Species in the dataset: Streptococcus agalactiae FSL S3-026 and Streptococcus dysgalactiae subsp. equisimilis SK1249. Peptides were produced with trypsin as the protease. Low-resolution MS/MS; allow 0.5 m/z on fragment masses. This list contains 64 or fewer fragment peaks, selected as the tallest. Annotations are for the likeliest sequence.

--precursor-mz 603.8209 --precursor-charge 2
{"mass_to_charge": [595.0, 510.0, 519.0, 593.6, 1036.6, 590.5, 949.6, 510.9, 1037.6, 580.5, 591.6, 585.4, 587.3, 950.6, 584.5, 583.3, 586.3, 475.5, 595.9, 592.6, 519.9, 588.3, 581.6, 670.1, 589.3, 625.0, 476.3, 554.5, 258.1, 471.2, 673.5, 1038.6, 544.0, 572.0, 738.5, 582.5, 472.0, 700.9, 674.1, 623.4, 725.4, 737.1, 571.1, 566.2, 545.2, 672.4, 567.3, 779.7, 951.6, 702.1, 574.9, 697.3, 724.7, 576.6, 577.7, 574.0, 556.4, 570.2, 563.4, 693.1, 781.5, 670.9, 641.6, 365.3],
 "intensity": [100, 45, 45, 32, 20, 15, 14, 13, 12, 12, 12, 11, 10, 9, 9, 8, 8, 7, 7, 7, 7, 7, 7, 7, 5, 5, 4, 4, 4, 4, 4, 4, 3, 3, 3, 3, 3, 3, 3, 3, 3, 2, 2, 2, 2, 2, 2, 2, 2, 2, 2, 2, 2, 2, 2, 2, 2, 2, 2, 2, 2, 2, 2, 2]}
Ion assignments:
623.4 → y5
949.6 → y8
475.5 → y8^2
1036.6 → y9
519.0 → y9^2
554.5 → y10^2
258.1 → b3
584.5 → b6
510.0 → y9-H2O^2
595.0 → precursor-H2O^2
950.6 → y8 isotope
1037.6 → y9 isotope
Peptide: VASPTQFTLDK - almost certain
Modifications: none | Molecular formula: C54H87N13O18 | Calculated mass: 1205.6292 Da | Error: -1.6 ppm | Bonds covered: 4 of 10 | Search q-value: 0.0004